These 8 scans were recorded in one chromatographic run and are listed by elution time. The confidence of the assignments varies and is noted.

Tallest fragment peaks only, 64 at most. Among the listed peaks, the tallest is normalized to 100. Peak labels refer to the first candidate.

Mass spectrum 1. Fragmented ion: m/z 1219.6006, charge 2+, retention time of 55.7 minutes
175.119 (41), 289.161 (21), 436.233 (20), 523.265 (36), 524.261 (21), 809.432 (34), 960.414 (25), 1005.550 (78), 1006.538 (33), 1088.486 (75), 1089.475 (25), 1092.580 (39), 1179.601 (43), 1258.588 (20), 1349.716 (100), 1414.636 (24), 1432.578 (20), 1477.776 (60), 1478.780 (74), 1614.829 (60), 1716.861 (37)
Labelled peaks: 175.119 (y1 +R), 289.161 (y2 +N), 436.233 (y3 +F), 523.265 (y4 +S), 1006.538 (y8), 1478.780 (y13), 1716.861 (y15 +TH), 960.414 (b8), 1088.486 (b9 +Q), 1258.588 (b11 +GL), 1414.636 (b13-H2O)
Potential peptides:
1. VYAC(cam)EVTHQGLSSPVTK(cm)SFNR - outside chance

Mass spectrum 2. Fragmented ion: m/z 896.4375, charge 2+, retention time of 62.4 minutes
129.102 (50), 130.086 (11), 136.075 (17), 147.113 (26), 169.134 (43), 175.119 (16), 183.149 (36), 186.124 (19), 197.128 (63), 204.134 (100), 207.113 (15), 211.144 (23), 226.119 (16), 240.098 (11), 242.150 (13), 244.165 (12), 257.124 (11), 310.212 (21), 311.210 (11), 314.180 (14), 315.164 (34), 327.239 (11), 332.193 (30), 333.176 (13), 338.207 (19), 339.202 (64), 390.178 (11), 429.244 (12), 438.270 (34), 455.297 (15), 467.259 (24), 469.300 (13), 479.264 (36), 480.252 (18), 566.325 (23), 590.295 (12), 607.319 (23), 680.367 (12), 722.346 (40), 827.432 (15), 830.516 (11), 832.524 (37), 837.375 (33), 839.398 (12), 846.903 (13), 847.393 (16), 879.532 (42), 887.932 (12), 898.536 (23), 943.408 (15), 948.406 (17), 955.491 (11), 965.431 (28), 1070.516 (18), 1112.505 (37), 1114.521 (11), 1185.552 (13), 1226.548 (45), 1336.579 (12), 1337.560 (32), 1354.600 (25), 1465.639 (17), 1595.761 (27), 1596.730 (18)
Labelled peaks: 147.113 (y1 +K), 204.134 (y2 +G), 332.193 (y3 +Q), 479.264 (y4 +F), 607.319 (y5 +Q), 722.346 (y6 +N(deam)), 837.375 (y7 +D), 965.431 (y8 +Q), 1112.505 (y9 +F), 1226.548 (y10 +N), 1354.600 (y11 +Q), 1595.761 (y13 +LQ), 846.903 (y14(2+) +P), 197.128 (b2 +VP), 310.212 (b3 +L), 438.270 (b4 +Q), 566.325 (b5 +Q), 680.367 (b6 +N), 827.432 (b7 +F), 955.491 (b8 +Q), 1070.516 (b9 +D), 1185.552 (b10 +N(deam)), 129.102 (y1-H2O), 130.086 (y1-NH3), 186.124 (y2-H2O), 314.180 (y3-H2O), 315.164 (y3-NH3), 590.295 (y5-NH3), 948.406 (y8-NH3), 1336.579 (y11-H2O), 1337.560 (y11-NH3), 1465.639 (y12-NH3), 169.134 (a2), 887.932 (precursor-NH3(2+)), 183.149 (int(PL-CO)), 211.144 (int(PL)), 242.150 (int(LQ)), 257.124 (int(QQ)), 339.202 (int(PLQ)), 390.178 (int(QNF)), 467.259 (int(PLQQ))
Potential peptides:
1. VPLQQNFQDN(deam)QFQGK - secure
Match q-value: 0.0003
Protein: Neutrophil gelatinase-associated lipocalin (LCN2, P80188)

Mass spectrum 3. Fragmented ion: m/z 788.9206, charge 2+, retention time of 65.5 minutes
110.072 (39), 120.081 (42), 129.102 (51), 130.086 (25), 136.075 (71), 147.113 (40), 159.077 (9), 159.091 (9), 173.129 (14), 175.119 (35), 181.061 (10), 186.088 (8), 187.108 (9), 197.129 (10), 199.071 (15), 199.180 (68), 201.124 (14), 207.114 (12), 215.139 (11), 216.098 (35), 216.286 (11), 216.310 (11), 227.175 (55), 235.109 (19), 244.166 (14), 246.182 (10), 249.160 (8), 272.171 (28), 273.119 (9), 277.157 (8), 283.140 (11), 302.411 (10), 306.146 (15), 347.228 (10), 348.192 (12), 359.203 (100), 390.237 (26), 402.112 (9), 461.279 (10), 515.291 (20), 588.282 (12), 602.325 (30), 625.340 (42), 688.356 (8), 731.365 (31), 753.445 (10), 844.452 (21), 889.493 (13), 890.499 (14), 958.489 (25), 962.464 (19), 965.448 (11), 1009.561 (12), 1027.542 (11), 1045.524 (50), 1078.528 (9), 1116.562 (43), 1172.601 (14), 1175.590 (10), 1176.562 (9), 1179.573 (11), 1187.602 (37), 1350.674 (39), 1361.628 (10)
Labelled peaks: 175.119 (y1 +R), 359.203 (y3 +PS), 515.291 (y5 +GV), 602.325 (y6 +S), 958.489 (y9 +S(fo)LQ), 1045.524 (y10 +S), 1116.562 (y11 +A), 1187.602 (y12 +A), 1350.674 (y13 +Y), 227.175 (b2 +LI), 390.237 (b3 +Y), 461.279 (b4 +A), 199.180 (a2), 159.077 (int(AS)), 197.129 (int(VP)), 207.114 (int(YA-CO)), 216.098 (int(QS)), 235.109 (int(YA)), 273.119 (int(QSG)), 306.146 (int(YAA)), 348.192 (int(IYA)), 136.075 (imm. Y)
Potential peptides:
1. LIYAASS(fo)LQSGVPSR - favoured

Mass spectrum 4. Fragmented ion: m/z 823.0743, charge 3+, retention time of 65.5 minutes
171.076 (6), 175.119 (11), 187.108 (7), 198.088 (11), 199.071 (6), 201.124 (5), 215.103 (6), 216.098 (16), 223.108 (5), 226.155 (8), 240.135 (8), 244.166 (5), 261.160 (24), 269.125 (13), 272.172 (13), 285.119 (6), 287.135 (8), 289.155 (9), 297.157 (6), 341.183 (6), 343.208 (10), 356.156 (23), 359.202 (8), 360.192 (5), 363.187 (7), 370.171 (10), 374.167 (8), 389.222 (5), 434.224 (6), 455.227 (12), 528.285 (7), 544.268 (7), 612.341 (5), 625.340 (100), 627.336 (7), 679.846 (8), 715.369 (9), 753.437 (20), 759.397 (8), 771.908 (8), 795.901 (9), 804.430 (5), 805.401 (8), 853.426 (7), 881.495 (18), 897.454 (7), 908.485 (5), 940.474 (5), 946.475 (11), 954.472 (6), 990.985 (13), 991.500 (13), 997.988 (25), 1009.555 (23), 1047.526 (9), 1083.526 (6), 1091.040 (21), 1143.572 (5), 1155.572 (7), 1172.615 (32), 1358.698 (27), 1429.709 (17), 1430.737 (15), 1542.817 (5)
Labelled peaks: 175.119 (y1 +R), 272.172 (y2 +P), 343.208 (y3 +A), 528.285 (y5 +GQ), 625.340 (y6 +P), 753.437 (y7 +K), 881.495 (y8 +Q), 1009.555 (y9 +Q), 1172.615 (y10 +Y), 1358.698 (y11 +W), 679.846 (y11(2+)), 715.369 (y12(2+) +A), 1542.817 (y13 +L), 771.908 (y13(2+)), 940.474 (y16(2+) +SSY), 997.988 (y17(2+) +S(fo)), 1047.526 (y18(2+) +V), 1091.040 (y19(2+) +S), 287.135 (b3 +ASQ), 374.167 (b4 +S), 269.125 (b3-H2O), 356.156 (b4-H2O), 455.227 (b5-H2O), 187.108 (int(SV)), 198.088 (int(SQ-H2O)), 215.103 (int(VS(fo))), 216.098 (int(SQ)), 226.155 (int(KP)), 297.157 (int(QAP))
Potential peptides:
1. ASQSVS(fo)SSYLAWYQQKPGQAPR - outside chance
2. ASQSVSSS(fo)YLAWYQQKPGQAPR - outside chance
3. ASQSVSS(fo)SYLAWYQQKPGQAPR - outside chance
Localization is not certain.
Protein: Immunoglobulin kappa variable 3-20 (IGKV3-20, P01619)

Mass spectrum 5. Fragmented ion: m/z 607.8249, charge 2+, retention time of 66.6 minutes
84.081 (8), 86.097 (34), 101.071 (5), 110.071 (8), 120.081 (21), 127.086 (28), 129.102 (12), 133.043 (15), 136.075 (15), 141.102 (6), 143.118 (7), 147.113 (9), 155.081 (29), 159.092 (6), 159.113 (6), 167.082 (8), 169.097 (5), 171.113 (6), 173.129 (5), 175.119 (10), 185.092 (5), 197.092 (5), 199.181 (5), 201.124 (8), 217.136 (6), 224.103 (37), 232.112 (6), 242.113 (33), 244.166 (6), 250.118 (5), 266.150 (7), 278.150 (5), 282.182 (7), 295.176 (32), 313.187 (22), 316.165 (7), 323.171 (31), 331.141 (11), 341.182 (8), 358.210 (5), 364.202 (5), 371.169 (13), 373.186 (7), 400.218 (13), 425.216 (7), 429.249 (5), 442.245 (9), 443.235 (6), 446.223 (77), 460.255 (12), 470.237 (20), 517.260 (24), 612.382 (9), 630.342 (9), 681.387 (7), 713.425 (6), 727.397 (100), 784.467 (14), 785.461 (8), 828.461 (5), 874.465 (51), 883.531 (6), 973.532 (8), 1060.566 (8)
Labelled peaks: 147.113 (y1 +K), 446.223 (y4 +PS(fo)S), 517.260 (y5 +A), 630.342 (y6 +L), 727.397 (y7 +P), 364.202 (y7(2+)), 874.465 (y8 +F), 973.532 (y9 +V), 1060.566 (y10 +S), 155.081 (b2 +GP), 242.113 (b3 +S), 341.182 (b4 +V), 129.102 (y1-H2O), 224.103 (b3-H2O), 323.171 (b4-H2O), 470.237 (b5-H2O), 127.086 (a2), 313.187 (a4), 141.102 (int(AP-CO)), 167.082 (int(PS-H2O)), 169.097 (int(AP)), 185.092 (int(PS)), 282.182 (int(PLA)), 358.210 (int(FPL)), 429.249 (int(FPLA)), 84.081 (imm. K-NH3), 86.097 (imm. L/I), 120.081 (imm. F)
Potential peptides:
1. GPSVFPLAPS(fo)SK - uncertain
2. GPSVFPLAPSS(fo)K - uncertain
Localization is not certain.

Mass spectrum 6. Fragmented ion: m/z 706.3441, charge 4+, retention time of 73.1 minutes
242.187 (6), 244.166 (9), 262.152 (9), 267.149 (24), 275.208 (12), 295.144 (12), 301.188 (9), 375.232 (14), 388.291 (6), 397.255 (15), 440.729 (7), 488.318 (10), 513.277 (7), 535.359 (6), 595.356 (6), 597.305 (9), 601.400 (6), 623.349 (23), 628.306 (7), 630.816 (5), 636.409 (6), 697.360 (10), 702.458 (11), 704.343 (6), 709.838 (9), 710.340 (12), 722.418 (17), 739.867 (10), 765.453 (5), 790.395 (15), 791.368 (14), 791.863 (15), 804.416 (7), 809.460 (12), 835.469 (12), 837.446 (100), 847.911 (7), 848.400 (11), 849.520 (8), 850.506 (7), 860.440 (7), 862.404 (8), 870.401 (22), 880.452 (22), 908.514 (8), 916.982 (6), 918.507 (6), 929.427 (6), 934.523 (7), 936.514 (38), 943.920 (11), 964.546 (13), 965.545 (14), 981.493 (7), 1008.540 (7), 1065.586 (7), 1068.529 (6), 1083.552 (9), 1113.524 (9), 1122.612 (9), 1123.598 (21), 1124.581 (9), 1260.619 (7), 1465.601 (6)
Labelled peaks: 275.208 (y2 +KK), 388.291 (y3 +L), 535.359 (y4 +F), 636.409 (y5 +T), 765.453 (y6 +E), 1008.540 (y8 +NE), 1260.619 (y10 +HD), 630.816 (y10(2+)), 704.343 (y11(2+) +F), 739.867 (y12(2+) +A), 790.395 (y13(2+) +T), 870.401 (y14(2+) +C(cam)), 943.920 (y15(2+) +M(ox)), 397.255 (b3 +(fo)-LVR), 623.349 (b5 +PE), 722.418 (b6 +V), 837.446 (b7 +D), 936.514 (b8 +V), 1083.552 (b9 +M(ox)), 918.507 (b8-H2O), 595.356 (a5), 908.514 (a8), 242.187 (int(LK))
Potential peptides:
1. (fo)-LVRPEVDVM(ox)C(cam)TAFHDNEETFLKK - probable
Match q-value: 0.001
Protein: Albumin (ALB, P02768)

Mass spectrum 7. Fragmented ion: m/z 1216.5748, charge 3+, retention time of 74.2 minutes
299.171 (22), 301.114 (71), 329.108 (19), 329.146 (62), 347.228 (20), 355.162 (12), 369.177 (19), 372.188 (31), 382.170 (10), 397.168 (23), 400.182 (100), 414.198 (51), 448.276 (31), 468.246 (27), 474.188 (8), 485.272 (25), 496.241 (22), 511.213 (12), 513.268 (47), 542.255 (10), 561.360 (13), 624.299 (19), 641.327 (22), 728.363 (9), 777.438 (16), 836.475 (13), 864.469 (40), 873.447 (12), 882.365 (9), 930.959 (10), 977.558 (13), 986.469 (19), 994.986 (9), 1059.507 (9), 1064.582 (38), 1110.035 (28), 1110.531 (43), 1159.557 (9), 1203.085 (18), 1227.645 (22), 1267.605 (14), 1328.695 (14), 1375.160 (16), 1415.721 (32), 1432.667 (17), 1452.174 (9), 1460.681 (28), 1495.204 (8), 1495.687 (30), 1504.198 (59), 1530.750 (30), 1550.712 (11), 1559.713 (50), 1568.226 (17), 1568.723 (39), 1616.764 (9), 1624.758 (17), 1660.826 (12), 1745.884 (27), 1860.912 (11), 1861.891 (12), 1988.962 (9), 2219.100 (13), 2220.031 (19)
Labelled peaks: 347.228 (y3 +LSK), 448.276 (y4 +T), 561.360 (y5 +L), 777.438 (y7 +S(fo)T), 864.469 (y8 +S), 977.558 (y9 +L), 1064.582 (y10 +S), 1227.645 (y11 +Y), 1328.695 (y12 +T), 1415.721 (y13 +S), 1530.750 (y14 +D), 1745.884 (y16 +SK), 873.447 (y16(2+)), 1860.912 (y17 +D), 930.959 (y17(2+)), 1988.962 (y18 +Q), 994.986 (y18(2+)), 1059.507 (y19(2+) +E), 1110.035 (y20(2+) +T), 1159.557 (y21(2+) +V), 1203.085 (y22(2+) +S), 1267.605 (y23(2+) +E), 1375.160 (y25(2+) +SQ), 1460.681 (y27(2+) +GN), 1504.198 (y28(2+) +S), 1568.226 (y29(2+) +Q), 1624.758 (y30(2+) +L), 329.146 (b3 +VDN), 400.182 (b4 +A), 513.268 (b5 +L), 641.327 (b6 +Q), 728.363 (b7 +S), 1452.174 (y27-NH3(2+)), 1495.204 (y28-H2O(2+)), 1495.687 (y28-NH3(2+)), 1559.713 (y29-NH3(2+)), 382.170 (b4-H2O), 496.241 (b5-NH3), 624.299 (b6-NH3), 372.188 (a4), 485.272 (a5), 299.171 (int(NAL)), 301.114 (int(DNA)), 414.198 (int(DNAL)), 1110.531 (y20(2+)+i), 1568.723 (y29(2+)+i)
Potential peptides:
1. VDNALQSGNSQESVTEQDSKDSTYSLSS(fo)TLTLSK - uncertain
2. VDNALQSGNSQESVTEQDSKDSTYSLSST(fo)LTLSK - outside chance
Localization is not certain.

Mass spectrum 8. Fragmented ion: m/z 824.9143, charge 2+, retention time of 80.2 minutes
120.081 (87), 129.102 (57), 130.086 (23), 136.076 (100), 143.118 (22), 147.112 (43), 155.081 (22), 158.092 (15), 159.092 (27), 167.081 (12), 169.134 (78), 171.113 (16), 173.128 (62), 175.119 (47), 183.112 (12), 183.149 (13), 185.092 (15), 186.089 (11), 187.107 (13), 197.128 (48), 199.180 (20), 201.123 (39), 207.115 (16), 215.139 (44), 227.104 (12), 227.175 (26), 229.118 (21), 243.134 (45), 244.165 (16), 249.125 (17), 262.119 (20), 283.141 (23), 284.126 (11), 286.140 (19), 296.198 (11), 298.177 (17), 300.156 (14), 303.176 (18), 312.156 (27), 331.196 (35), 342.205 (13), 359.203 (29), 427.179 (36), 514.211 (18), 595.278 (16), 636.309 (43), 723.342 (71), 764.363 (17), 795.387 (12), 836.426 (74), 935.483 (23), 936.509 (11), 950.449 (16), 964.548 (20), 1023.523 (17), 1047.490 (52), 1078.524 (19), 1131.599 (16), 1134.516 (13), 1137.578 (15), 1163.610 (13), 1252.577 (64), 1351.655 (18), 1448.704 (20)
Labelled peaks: 175.119 (y1 +R), 303.176 (y2 +Q), 636.309 (y5 +GFE), 723.342 (y6 +S), 836.426 (y7 +L), 935.483 (y8 +V), 1252.577 (y11 +S(fo)DS), 1351.655 (y12 +V), 1448.704 (y13 +P), 201.123 (b2 +SL), 298.177 (b3 +P), 158.092 (y1-NH3), 183.112 (b2-H2O), 795.387 (b8-H2O), 173.128 (a2), 312.156 (int(PVS(fo))), 427.179 (int(PVS(fo)D)), 514.211 (int(PVS(fo)DS)), 120.081 (imm. F)
Potential peptides:
1. SLPVS(fo)DSVLSGFEQR - uncertain
2. SLPVSDS(fo)VLSGFEQR - uncertain
Localization is not certain.
Protein: Complement component C8 gamma chain (C8G, P07360)

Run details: Derived from Homo sapiens. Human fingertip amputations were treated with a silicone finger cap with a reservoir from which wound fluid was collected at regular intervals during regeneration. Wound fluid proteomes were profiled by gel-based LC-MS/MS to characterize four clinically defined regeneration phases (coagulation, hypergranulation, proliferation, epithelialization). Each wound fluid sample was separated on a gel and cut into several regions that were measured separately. Recorded for this sample: material: wound fluid; clinical group: fingertip amputation wound; treatment: silicone finger cap. The protease here was trypsin. Spectrometer: Q Exactive HF.